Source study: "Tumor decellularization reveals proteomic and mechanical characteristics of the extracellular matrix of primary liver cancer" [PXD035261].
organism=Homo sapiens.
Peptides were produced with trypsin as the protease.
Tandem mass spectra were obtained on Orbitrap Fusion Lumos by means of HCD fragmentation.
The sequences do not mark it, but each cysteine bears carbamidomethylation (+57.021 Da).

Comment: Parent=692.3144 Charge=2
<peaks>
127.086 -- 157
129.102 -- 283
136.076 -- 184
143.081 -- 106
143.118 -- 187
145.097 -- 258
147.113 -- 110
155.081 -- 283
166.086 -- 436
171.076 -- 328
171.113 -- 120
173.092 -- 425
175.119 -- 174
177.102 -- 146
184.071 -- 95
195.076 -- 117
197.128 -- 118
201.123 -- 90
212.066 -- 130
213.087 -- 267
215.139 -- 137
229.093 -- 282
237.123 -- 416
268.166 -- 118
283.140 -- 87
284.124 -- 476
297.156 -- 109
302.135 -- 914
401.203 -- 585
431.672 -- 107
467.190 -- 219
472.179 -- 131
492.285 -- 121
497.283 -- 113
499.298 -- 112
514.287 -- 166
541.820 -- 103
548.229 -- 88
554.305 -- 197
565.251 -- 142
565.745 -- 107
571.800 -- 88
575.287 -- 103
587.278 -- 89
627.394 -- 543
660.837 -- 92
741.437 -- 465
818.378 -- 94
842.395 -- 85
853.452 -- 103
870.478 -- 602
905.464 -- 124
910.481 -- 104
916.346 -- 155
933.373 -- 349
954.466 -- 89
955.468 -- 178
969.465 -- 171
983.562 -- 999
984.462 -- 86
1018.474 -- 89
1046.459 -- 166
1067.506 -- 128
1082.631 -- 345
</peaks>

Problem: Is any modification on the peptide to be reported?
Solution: Yes. On the peptide: oxidation on M7.

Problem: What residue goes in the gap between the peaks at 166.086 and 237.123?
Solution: Gap 71.037: alanine (A), residue mass 71.037.

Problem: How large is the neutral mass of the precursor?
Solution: The value is 1382.614 Da, the product of (m/z − 1.00728) and 2.

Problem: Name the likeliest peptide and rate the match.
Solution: NNNEKDM[Oxidation]ALTAF
Confidence in the match: 99%
Not ruled out: none

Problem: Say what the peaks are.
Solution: 166.086 y1; 237.123 y2; 229.093 b2; 472.179 b4; 431.672 b7^2; 933.373 b8; 467.190 b8^2; 1046.459 b9; 212.066 b2-NH3; 916.346 b8-NH3; 565.251 b10-H2O^2; 565.745 b10-NH3^2

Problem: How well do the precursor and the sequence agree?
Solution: The m/z should be 692.3141 in theory, so the error is +0.4 ppm.

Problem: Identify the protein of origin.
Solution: Complement C3 (C3, P01024), residues 1135 to 1146.